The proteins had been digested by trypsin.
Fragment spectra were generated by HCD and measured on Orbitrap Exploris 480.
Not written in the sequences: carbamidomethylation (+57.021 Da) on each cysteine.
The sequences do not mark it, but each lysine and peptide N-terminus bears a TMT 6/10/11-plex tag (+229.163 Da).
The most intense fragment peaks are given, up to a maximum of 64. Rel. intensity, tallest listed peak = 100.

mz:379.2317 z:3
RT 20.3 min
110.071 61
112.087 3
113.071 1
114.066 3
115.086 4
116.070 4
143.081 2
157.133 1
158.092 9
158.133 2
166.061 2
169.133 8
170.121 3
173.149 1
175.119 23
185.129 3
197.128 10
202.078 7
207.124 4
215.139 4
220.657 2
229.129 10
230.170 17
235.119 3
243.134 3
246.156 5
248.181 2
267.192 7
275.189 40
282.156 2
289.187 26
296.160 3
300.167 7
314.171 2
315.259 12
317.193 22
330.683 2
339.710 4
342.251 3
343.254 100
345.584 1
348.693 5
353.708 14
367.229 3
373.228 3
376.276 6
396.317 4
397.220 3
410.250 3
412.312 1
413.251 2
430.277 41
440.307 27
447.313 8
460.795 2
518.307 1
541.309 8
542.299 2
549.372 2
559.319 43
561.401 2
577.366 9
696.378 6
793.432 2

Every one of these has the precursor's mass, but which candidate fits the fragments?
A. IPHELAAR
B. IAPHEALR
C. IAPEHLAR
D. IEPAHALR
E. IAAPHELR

The peptide is IPHELAAR (A). Ion matches (b and y): 15 for A, 4 for B, 5 for C, 4 for D and 4 for E.

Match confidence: almost certain, 99%
Identified fragments: 110.071 imm H; 112.087 imm R-NH3; 115.086 int(AA-CO); 143.081 int(AA); 157.133 int(LA-CO); 158.092 y1-NH3; 175.119 y1; 185.129 int(LA); 207.124 int(PH-CO); 215.139 int(EL-CO); 229.129 y2-NH3; 230.170 tag ion; 235.119 int(PH); 243.134 int(EL); 246.156 y2; 289.187 b3 2+; 296.160 int(ELA-H2O); 300.167 y3-NH3; 314.171 int(ELA); 315.259 a1; 317.193 y3; 343.254 b1; 348.693 y6 2+; 353.708 b4 2+; 373.228 parent-H2O 3+; 397.220 y7 2+; 410.250 b5 2+; 412.312 a2; 413.251 y4-NH3; 430.277 y4; 440.307 b2; 541.309 y5-H2O; 549.372 a3; 559.319 y5; 577.366 b3; 696.378 y6; 793.432 y7